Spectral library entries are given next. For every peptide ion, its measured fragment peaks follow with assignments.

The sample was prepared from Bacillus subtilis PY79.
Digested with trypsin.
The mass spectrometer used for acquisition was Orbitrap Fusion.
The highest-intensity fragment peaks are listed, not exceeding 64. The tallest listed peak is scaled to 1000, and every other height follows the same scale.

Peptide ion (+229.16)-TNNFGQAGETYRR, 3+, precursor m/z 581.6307
```text
101.0713:83 (Imm-Q)
110.0714:66
112.0873:56 (Imm-R-NH3)
120.0812:491 (Imm-F)
136.0762:44 (Imm-Y)
172.1086:47
175.1195:315 (y1)
176.1602:58
186.0880:44 (int(GQ))
200.1400:124
230.1710:284 (whole tag)
239.1147:62
248.1817:62
259.2673:1000
326.1836:51
331.2194:116 (b1)
376.2772:166
445.2627:306 (b2)
477.2591:54 (y3-NH3)
513.3369:81
531.3110:195 (a3)
559.3060:971 (b3)
578.3071:138 (y4-NH3)
595.3335:150 (y4)
610.3899:373
625.2969:70
644.3265:78
661.3544:70
678.3802:141 (a4)
696.3347:77
706.3747:225 (b4)
721.3651:72
746.3665:120 (b5-NH3)
763.3963:306 (b5)
764.3828:198
765.3755:123
781.4042:124 (y6)
792.4020:48
792.8817:65
794.3915:49
835.4090:248 (y7-NH3)
852.4351:151 (y7)
881.4153:57
891.4555:108 (b6)
892.5603:213
918.5387:87
935.5668:49
946.4453:45
963.4755:121 (y8-NH3)
977.4814:68
1003.4670:68
1020.4919:197 (y9-NH3)
1037.5148:121 (y9)
1119.6908:46
1162.6730:129
1184.5791:49 (y10)
1429.6581:70
1541.7350:58
1550.7207:55
1568.7379:241
1585.7610:693
1698.8579:60
1725.8602:154
1742.8832:452 (parent)
```
How sure: 99%

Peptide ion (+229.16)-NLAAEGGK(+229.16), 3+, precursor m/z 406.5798
```text
102.0550:136 (Imm-E)
110.0713:292
115.0502:18 (int(GG))
120.0808:17
136.0758:18
141.0659:35
155.0815:17
157.1255:42
169.0609:58
173.0922:38 (int(AE-CO))
176.1597:57
178.0612:24
178.2341:17
188.1597:37
195.0878:81
200.1395:19
201.0871:36 (int(AE))
209.1399:25
225.0985:14
230.1704:407 (whole tag)
235.0829:15
248.1810:136
253.0933:19
259.2648:1000
299.1923:15
311.6614:26
313.2443:14
316.2187:87 (a1)
317.2026:15
325.1672:16
325.6772:17
333.1779:33
334.1519:14
343.2104:16
344.2137:697 (b1)
345.1973:37
376.2765:485 (y1)
408.2555:49
429.3032:330 (a2)
433.2981:514 (y2)
444.2666:52
454.2623:220
456.3157:21
457.2982:897 (b2)
482.2575:209
490.3198:513 (y3)
500.3409:96 (a3)
523.3455:44
528.3357:733 (b3)
553.2946:81
558.3094:34
570.3577:100
571.3761:55 (a4)
599.3731:252 (b4)
601.3524:96 (y4-H2O)
619.3630:98 (y4)
639.3421:62
654.3788:16
667.3387:241
685.3848:46
690.4010:50 (y5)
735.4001:42
784.4534:15
837.4426:26
```
How sure: 99%

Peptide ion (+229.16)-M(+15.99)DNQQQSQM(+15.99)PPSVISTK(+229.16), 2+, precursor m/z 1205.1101
```text
176.1597:39
178.2341:88
188.1595:34
230.1703:297 (whole tag)
259.2655:1000
282.1446:35 (int(PPS))
285.2128:38
313.2083:42
353.2192:48
363.2039:39
373.2409:33
374.2240:59
376.2763:226 (y1)
377.2059:27 (b1)
381.2139:69 (int(PPSV))
428.2351:201 (b2-CH4SO)
466.3025:42
477.3243:174 (y2)
492.2340:50 (b2)
494.2978:46 (int(PPSVI))
514.2826:29
542.2789:106 (b3-CH4SO)
559.3057:44
564.3567:398 (y3)
606.2773:25 (b3)
642.3427:73
670.3380:125 (b4-CH4SO)
677.4412:245 (y4)
687.3657:34
734.3367:41 (b4)
770.4031:77
776.5093:79 (y5)
798.3971:223 (b5-CH4SO)
815.4240:73
862.3941:37 (b5)
863.5430:47 (y6)
898.4603:64
899.5267:35
900.5171:33
926.4556:194 (b6-CH4SO)
958.5778:84
960.5948:186 (y7)
985.4925:49
990.4564:41 (b6)
995.4730:56
1013.4883:142 (b7-CH4SO)
1030.5121:63
1039.6366:42 (y8-H2O)
1055.6313:73
1057.6486:713 (y8)
1077.4836:29 (b7)
1113.5516:73
1123.5378:61
1132.6023:74
1140.5494:31
1140.6864:140 (y9-CH4SO)
1141.1150:166
1141.5493:223 (b8-CH4SO)
1207.5548:36
1224.5833:139
1251.7316:27
1288.5752:47 (b9-CH4SO)
1355.7728:57 (y11-CH4SO)
1522.8223:28
```
How sure: 99%